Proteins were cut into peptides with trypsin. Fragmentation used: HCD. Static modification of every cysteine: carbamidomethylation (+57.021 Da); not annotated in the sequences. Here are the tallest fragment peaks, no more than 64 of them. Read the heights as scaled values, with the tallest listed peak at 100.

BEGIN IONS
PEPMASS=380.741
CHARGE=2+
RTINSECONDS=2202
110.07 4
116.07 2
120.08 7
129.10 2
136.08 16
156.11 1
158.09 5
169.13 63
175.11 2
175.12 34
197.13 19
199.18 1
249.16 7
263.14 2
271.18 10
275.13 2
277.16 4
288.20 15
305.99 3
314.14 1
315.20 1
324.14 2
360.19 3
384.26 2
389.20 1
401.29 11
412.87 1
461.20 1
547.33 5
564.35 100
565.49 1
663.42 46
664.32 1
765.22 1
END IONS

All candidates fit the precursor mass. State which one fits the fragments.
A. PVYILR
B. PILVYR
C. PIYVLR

A, PVYILR.

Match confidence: secure, 99%
Peaks accounted for: 136.08 Y immonium; 158.09 y1-NH3; 169.13 a2; 175.12 y1; 197.13 b2; 249.16 int(YI-CO); 263.14 int(VY); 271.18 y2-NH3; 277.16 int(YI); 288.20 y2; 360.19 b3; 384.26 y3-NH3; 401.29 y3; 547.33 y4-NH3; 564.35 y4; 663.42 y5